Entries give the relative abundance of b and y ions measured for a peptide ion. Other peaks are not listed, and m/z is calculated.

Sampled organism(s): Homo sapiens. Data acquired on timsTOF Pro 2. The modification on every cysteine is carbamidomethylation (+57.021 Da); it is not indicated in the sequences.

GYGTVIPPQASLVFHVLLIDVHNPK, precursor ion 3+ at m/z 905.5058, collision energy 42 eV
1247.713 100 <y23^2>
1147.683 53 <y10>
1119.144 66 <y20^2>
1062.602 87 <y19^2>
1048.615 55 <y9>
1014.075 78 <y18^2>
935.531 77 <y8>
591.314 50 <b6>
478.230 27 <b5>
358.208 88 <y3>

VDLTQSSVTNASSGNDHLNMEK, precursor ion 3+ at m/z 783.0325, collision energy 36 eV
1124.511 88 <y21^2>
1057.473 83 <y9>
1010.455 94 <y19^2>
959.932 23 <y18^2>
895.902 39 <y17^2>
771.382 55 <y6>
759.336 50 <y14^2>
521.239 100 <y4>
429.234 58 <b4>
407.196 72 <y3>
328.187 41 <b3>

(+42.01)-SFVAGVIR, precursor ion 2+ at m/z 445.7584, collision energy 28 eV
761.467 12 <y7>
614.398 55 <y6>
515.330 100 <y5>
444.293 6 <y4>
387.271 29 <y3>
376.187 30 <b3>

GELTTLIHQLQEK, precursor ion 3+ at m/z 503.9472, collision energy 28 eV
1109.631 27 <y9>
895.500 54 <y7>
782.416 42 <y6>
662.385 65 <y11^2>
645.357 46 <y5>
605.843 56 <y10^2>
555.319 23 <y9^2>
504.795 100 <y8^2>
404.214 51 <y3>

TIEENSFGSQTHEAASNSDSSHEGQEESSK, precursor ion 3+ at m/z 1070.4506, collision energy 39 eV
1380.566 39 <b26^2>
1316.045 19 <b25^2>
1194.992 70 <y23^2>
1090.454 37 <b21^2>
1030.444 36 <y9>
893.385 50 <y8>
875.362 100 <y17^2>
559.241 51 <y10^2>

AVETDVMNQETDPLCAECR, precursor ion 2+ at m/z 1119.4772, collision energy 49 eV
1492.615 19 <y12>
1333.558 32 <b12>
1250.514 27 <y10>
1218.531 32 <b11>
1121.471 61 <y9>
1117.483 8 <b10>
1020.424 82 <y8>
988.440 19 <b9>
905.397 27 <y7>
860.382 27 <b8>
746.339 24 <b7>
695.260 25 <y5>
615.298 48 <b6>
535.229 9 <y4>
516.230 100 <b5>
464.192 18 <y3>
401.203 26 <b4>
335.150 35 <y2>

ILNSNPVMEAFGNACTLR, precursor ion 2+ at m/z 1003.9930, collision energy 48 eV
1465.693 48 <y13>
1269.571 100 <y11>
1216.603 32 <b11>
1138.531 76 <y10>
1069.535 77 <b10>
1009.488 99 <y9>
938.451 81 <y8>
869.455 28 <b8>
791.383 72 <y7>
734.361 47 <y6>
620.318 60 <y5>
542.293 71 <b5>
428.250 58 <b4>
389.251 73 <y3>
341.218 94 <b3>